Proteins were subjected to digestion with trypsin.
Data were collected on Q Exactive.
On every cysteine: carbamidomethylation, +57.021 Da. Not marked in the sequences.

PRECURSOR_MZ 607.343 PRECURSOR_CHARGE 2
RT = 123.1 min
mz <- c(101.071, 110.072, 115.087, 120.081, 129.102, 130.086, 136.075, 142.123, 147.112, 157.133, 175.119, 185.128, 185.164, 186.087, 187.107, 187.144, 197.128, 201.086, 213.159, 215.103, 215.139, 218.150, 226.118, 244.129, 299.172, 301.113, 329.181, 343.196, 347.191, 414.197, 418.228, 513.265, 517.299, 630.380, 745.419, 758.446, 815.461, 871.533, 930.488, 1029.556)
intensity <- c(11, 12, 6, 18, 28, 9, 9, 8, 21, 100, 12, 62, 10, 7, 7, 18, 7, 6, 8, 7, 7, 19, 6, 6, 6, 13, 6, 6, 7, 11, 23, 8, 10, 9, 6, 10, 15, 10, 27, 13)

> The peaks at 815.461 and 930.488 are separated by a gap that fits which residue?
The two peaks differ by 115.027; this matches aspartate (D), residue mass 115.027.

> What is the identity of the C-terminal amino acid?
K, that is, lysine.

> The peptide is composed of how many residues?
Its length is 12 residues.

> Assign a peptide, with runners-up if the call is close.
ALVDGQLVAEAK - 0.99

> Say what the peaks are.
| m/z | ion |
|---|---|
| 101.071 | Imm-Q |
| 129.102 | y1-H2O |
| 130.086 | y1-NH3 |
| 147.112 | y1 |
| 157.133 | a2 |
| 185.128 | b2 |
| 185.164 | int. LV-CO |
| 186.087 | int. GQ |
| 187.107 | int. VD-CO |
| 201.086 | int. AE |
| 213.159 | int. LV |
| 215.103 | int. VD |
| 218.150 | y2 |
| 299.172 | int. GQL |
| 301.113 | int. DGQ |
| 329.181 | y3-H2O |
| 347.191 | y3 |
| 414.197 | int. DGQL |
| 418.228 | y4 |
| 517.299 | y5 |
| 630.380 | y6 |
| 758.446 | y7 |
| 815.461 | y8 |
| 930.488 | y9 |
| 1029.556 | y10 |

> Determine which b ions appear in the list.
b2.